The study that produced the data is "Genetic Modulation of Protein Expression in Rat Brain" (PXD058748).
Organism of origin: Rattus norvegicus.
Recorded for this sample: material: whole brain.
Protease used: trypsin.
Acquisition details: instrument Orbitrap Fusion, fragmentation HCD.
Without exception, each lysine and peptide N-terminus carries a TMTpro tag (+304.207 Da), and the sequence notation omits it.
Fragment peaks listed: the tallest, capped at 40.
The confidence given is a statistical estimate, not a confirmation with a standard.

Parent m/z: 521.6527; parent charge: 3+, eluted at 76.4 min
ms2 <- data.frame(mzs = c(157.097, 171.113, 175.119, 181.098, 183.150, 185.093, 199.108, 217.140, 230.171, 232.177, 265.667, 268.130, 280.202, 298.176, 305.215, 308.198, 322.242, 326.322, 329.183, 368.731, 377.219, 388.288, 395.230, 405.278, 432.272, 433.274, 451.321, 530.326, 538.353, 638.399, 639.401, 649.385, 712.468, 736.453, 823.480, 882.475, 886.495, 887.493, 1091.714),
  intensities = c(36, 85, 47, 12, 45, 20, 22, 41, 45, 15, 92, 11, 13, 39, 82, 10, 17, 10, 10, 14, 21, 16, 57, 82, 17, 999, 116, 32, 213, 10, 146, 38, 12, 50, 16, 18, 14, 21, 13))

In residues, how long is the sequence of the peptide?
A total of 9 residues.

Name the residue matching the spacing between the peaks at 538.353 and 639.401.
The gap amounts to 101.048; the matching residue is threonine (T) at residue mass 101.048.

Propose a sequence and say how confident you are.
QPPISPTSK
Estimated probability: 99%

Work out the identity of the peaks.
157.10 is internal SP-28, 171.11 is internal PT-28, 181.10 is internal PT-18, 185.09 is internal SP, 199.11 is internal PT, 298.18 is internal PIS, 305.22 is tag ion, 308.20 is internal PPI, 368.73 is y4^2, 395.23 is internal PPIS, 405.28 is a1, 433.27 is b1, 451.32 is y1, 530.33 is b2, 538.35 is y2, 639.40 is y3, 736.45 is y4, 823.48 is y5

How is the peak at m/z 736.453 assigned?
m/z 736.453 is identified as y4, representing the last 4 residues (PTSK), charge 1+.